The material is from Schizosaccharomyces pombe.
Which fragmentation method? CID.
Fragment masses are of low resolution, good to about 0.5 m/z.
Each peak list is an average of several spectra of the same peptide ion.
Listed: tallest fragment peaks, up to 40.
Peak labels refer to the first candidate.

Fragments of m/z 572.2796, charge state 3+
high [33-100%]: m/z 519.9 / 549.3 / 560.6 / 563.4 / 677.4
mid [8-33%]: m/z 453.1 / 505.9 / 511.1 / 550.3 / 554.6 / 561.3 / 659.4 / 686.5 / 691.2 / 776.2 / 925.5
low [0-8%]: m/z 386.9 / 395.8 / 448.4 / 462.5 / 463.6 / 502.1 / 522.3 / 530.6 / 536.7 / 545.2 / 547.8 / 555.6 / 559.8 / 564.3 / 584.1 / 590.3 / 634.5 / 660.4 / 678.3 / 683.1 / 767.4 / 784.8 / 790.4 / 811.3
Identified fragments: 519.9: b10(2+) | 549.3: y5 | 677.4: y6 | 925.5: b9 | 659.4: y6-18 | 550.3: y5 iso1 | 511.1: b10-18(2+) or b10-17(2+) | 776.2: b15-18(2+) or b15-17(2+) | 453.1: y8(2+) | 790.4: y7 | 811.3: b8 | 634.5: b12(2+) | 678.3: y6 iso1 | 448.4: y4 | 395.8: y7(2+) | 522.3: b5 | 784.8: b15(2+)
Peptide matches: {"DGHVIDSSNLQTDSVK": 0.90}
Modified residues: none; Formula: C70H115N21O29; Bonds covered: 7 of 15; Species: Schizosaccharomyces pombe